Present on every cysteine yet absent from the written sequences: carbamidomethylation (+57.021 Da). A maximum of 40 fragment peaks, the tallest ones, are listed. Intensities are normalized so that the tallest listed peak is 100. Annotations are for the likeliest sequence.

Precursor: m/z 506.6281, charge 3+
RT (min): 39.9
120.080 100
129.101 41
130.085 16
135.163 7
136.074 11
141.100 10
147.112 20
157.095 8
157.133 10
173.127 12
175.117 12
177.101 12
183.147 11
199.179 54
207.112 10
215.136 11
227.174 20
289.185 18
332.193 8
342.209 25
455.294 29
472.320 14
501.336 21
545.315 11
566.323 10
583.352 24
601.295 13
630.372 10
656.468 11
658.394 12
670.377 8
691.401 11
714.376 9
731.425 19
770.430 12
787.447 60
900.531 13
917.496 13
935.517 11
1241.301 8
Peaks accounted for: y(1) +K (147.112) | y(3) +AA (289.185) | y(5) +LV (501.336) | y(6) +E (630.372) | y(7) +T (731.425) | y(9) +FG (935.517) | b(4) (342.209) | b(5) +L (455.294) | b(6) +Q (583.352) | b(8) +FG (787.447) | y(1)-H2O (129.101) | y(1)-NH3 (130.085) | y(8)-H2O (770.430) | y(9)-H2O (917.496) | b(6)-NH3 (566.323) | internal-GV (157.095) | immonium F (120.080)
Shortlist:
* KGGVLQFGTELVAAK [0.99]
Modifications: none
Theoretical neutral mass: 1516.8613 Da
Precursor mass error: +0.8 ppm
Share of listed intensity explained: 59%
Bond coverage: 8 of 14

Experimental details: Proteolysis was carried out with trypsin. The peptide ions were fragmented by HCD; the mass spectrometer was Orbitrap Exploris 480.